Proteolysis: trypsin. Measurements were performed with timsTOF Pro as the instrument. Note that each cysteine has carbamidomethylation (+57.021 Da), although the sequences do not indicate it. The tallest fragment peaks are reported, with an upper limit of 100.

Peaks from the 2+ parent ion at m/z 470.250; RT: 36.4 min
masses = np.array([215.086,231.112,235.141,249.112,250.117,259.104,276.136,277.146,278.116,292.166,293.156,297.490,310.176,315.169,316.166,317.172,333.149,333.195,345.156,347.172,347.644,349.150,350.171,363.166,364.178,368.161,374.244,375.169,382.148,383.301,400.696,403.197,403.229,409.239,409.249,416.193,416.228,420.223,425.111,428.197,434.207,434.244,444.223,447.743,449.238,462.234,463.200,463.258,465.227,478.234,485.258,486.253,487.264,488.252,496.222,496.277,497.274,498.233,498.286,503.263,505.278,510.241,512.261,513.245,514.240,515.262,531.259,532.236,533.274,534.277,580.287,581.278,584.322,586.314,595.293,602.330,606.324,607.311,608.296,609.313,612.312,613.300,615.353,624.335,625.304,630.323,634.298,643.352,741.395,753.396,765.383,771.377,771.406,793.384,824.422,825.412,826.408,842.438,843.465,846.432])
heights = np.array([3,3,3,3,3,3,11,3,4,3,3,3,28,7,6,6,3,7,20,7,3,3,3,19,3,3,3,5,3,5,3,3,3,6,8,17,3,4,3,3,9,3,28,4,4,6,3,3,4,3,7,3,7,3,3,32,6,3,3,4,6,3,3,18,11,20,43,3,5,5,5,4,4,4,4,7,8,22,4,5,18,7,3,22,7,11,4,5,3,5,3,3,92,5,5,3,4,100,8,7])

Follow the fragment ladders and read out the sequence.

With m/z 470.250 and charge 2+, the precursor has a neutral mass of 938.485 Da.

y series, read from the C-terminus, starting from water plus a proton (19.018):
y2 310.176: +291.158 = a gap (could be K + Y, in either order)
y3 409.249: +99.073 = V
y4 496.277: +87.028 = S
y5 624.335: +128.058 = Q
y6 771.406: +147.071 = F
y7 842.438: +71.032 = A
Last y -> MH+ (whole peptide): 97.05 = P

b ladder, read from the N-terminal end, beginning with a proton (1.007):
b ion 316.166: +315.159 = a gap of unknown composition
b ion 444.223: +128.057 = Q
b ion 531.259: +87.036 = S
b ion 630.323: +99.064 = V
b ion 793.384: +163.061 = Y
MH+ - H2O - last b ion: 128.10 = K

Result: PAFQSVYK, 938.486 Da (calculated).

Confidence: 99%
Fragment ions:
m/z 842.438: y7
m/z 771.406: y6
m/z 531.259: b5
m/z 496.277: y4
m/z 444.223: b4
m/z 310.176: y2
m/z 624.335: y5
m/z 607.311: y5-NH3
m/z 345.156: internal FQS-H2O
m/z 363.166: internal FQS
m/z 513.245: b5-H2O
m/z 612.312: b6-H2O
m/z 276.136: internal FQ
m/z 630.323: b6
m/z 434.207: internal AFQS
m/z 409.249: y3
m/z 606.324: y5-H2O
m/z 602.330: a6
m/z 315.169: internal QSV
m/z 347.172: internal AFQ
m/z 613.300: b6-NH3
m/z 462.234: internal FQSV
m/z 316.166: b3
m/z 753.396: y6-H2O
m/z 793.384: b7
m/z 824.422: y7-H2O
m/z 503.263: a5
m/z 350.171: internal SVY
m/z 292.166: y2-H2O
m/z 825.412: y7-NH3
m/z 416.228: a4